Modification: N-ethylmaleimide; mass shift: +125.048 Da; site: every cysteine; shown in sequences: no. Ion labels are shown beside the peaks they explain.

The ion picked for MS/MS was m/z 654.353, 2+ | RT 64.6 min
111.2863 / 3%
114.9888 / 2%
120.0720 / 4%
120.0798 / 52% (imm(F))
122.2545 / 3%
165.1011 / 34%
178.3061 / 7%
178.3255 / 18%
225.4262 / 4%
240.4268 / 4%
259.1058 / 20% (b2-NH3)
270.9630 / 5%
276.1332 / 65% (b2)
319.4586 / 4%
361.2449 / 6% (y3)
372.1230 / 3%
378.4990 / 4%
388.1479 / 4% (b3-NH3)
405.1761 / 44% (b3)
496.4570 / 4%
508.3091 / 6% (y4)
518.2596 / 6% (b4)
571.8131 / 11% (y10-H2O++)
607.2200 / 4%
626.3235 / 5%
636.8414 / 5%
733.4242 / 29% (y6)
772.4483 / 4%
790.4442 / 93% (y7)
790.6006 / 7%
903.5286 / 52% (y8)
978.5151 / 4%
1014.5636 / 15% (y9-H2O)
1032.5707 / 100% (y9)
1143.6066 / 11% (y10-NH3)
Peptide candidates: {"FQEIGPQFTLK": 0.99}
Molecular formula: C62H94N14O17 | Monoisotopic mass: 1306.6921 Da | Explained intensity: 80% | Cleavages seen: 6 of 10 | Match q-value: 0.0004

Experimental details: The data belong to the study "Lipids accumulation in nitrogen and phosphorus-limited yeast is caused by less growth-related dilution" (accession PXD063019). The study's record names Yarrowia lipolytica and Rhodotorula toruloides. The sample: strain: IFO0880; material: cells; method: label-free data-dependent acquisition, Orbitrap Fusion Lumos. Cleaved with trypsin. Spectra were acquired by HCD fragmentation.